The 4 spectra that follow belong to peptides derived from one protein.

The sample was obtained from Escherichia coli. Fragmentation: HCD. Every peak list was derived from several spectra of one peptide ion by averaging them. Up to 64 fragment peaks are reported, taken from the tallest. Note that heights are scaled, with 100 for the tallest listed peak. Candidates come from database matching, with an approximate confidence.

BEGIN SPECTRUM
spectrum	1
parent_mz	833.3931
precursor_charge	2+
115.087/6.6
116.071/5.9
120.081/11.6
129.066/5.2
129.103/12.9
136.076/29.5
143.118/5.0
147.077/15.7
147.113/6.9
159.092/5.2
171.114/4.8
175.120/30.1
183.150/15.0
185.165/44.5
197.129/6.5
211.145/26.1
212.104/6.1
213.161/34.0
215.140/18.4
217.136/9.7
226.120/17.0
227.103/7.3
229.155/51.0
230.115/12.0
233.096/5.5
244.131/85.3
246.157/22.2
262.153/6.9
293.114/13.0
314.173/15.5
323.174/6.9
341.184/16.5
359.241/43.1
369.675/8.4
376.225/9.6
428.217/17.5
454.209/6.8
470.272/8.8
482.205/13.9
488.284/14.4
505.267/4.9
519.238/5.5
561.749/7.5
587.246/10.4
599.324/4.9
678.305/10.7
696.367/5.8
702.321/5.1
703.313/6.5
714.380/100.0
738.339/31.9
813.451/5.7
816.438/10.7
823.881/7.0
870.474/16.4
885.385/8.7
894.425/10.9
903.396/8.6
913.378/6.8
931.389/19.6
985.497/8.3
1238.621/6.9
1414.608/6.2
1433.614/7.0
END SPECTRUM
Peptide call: VLY(no2)EMDGVPEELAR [0.99]
Peaks accounted for: Y immonium at 136.076, y(1) at 175.120, a(2) at 185.165, b(2) at 213.161, y(2) at 246.157, int ELA at 314.173, y(3) at 359.241, y(4)-H2O at 470.272, y(4) at 488.284, y(6)-H2O at 696.367, y(6) at 714.380, y(7) at 813.451, y(8) at 870.474, y(9) at 985.497

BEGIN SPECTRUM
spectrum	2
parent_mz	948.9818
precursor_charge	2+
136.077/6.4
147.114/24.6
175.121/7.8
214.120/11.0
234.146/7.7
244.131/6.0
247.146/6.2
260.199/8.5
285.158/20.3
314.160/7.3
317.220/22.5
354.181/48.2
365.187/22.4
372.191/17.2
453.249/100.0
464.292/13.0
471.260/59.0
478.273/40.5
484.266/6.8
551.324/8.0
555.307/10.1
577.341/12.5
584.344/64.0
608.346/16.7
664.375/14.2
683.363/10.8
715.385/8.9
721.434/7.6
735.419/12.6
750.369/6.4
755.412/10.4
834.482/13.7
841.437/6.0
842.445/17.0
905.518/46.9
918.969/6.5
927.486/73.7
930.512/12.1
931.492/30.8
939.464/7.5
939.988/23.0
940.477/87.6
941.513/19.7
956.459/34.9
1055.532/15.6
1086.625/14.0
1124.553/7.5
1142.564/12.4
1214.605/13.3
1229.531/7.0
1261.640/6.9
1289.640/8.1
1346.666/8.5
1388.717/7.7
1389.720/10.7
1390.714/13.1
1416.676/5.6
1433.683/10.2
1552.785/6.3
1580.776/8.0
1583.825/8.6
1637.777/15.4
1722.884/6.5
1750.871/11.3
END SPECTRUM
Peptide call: NR(carb)GLAQGTDVSFGSFGLK [0.99]
Peaks accounted for: y(1) at 147.114, y(2) at 260.199, b(2) at 314.160, y(3) at 317.220, y(4) at 464.292, y(9)^2+ at 471.260, b(4) at 484.266, y(5) at 551.324, b(5) at 555.307, y(6) at 608.346, b(6) at 683.363, y(7) at 755.412, b(8) at 841.437, y(8) at 842.445, precursor-H2O^2+ at 939.988, precursor-NH3^2+ at 940.477, y(9) at 941.513, b(9) at 956.459, b(10) at 1055.532, b(11)-H2O at 1124.553, b(11) at 1142.564, y(12) at 1214.605, a(12) at 1261.640, b(12) at 1289.640, b(13) at 1346.666, b(14)-NH3 at 1416.676, b(14) at 1433.683, b(15) at 1580.776, y(16) at 1583.825, b(16) at 1637.777, a(17) at 1722.884, b(17) at 1750.871

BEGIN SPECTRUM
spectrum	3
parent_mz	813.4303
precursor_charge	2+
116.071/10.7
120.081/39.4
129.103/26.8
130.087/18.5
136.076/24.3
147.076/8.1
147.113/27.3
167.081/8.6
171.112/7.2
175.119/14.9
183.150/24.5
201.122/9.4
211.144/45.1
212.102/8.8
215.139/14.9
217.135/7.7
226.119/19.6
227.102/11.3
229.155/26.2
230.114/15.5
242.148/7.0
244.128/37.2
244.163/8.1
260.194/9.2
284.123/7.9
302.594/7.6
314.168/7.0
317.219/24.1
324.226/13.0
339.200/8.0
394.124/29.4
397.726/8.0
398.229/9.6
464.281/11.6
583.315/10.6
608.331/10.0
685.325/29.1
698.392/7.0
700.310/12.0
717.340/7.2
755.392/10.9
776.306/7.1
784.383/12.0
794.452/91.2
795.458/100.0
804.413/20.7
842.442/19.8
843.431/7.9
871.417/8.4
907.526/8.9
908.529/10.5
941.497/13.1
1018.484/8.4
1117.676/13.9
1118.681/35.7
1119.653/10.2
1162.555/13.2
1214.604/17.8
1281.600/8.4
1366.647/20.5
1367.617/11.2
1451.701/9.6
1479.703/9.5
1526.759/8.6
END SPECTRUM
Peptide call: GLA(me3)QGTDVSFGSFGLK [0.99]
Peaks accounted for: F immonium at 120.081, y(1)-H2O at 129.103, y(1)-NH3 at 130.087, y(1) at 147.113, b(2) at 171.112, y(2) at 260.194, y(3) at 317.219, y(4) at 464.281, y(6) at 608.331, b(7) at 685.325, y(7) at 755.392, b(8) at 784.383, precursor-H2O^2+ at 804.413, y(8) at 842.442, y(8) M+1 at 843.431, b(9) at 871.417, y(9) at 941.497, b(10) at 1018.484, b(12) at 1162.555, y(12) at 1214.604, b(14) at 1366.647, b(15) at 1479.703

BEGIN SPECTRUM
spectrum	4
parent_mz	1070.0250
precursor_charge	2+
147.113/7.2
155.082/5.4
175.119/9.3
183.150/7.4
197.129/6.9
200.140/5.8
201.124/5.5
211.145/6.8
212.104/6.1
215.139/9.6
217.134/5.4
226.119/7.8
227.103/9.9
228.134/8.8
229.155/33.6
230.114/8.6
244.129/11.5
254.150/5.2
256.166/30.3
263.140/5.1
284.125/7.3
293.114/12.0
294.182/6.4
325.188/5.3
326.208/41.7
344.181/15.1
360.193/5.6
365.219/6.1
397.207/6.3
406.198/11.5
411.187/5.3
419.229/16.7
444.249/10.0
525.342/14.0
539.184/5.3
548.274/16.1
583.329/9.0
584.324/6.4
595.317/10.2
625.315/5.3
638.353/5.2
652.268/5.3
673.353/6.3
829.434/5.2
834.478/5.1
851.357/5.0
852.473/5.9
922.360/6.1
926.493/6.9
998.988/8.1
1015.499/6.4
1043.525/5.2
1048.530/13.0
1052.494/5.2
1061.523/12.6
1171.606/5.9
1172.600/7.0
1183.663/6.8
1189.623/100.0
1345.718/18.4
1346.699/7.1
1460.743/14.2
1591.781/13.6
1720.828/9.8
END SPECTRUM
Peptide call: (carb)-VLYEMDGVPEELAREAFK [0.99]
Peaks accounted for: y(1) at 147.113, int VP at 197.129, int PE at 227.103, int GVP at 254.150, b(2) at 256.166, int YE at 293.114, y(2) at 294.182, y(3) at 365.219, int LYE at 406.198, b(3) at 419.229, int YEMD at 539.184, b(4) at 548.274, y(10)^2+ at 595.317, y(12)^2+ at 673.353, y(7) at 834.478, b(7) at 851.357, y(17)^2+ at 998.988, precursor-NH3^2+ at 1061.523, y(10)-H2O at 1171.606, y(10)-NH3 at 1172.600, y(10) at 1189.623, y(12) at 1345.718, y(12) M+1 at 1346.699, y(13) at 1460.743, y(14) at 1591.781, y(15) at 1720.828

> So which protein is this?
Large ribosomal subunit protein uL16 (rplP, P0ADY7).

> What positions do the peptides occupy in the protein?
NRGLAQGTDVSFGSFGLK (17-34), GLAQGTDVSFGSFGLK (19-34), VLYEMDGVPEELAR (101-114), VLYEMDGVPEELAREAFK (101-118).

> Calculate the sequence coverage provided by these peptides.
Coverage by residue: 36 of 136 (26%).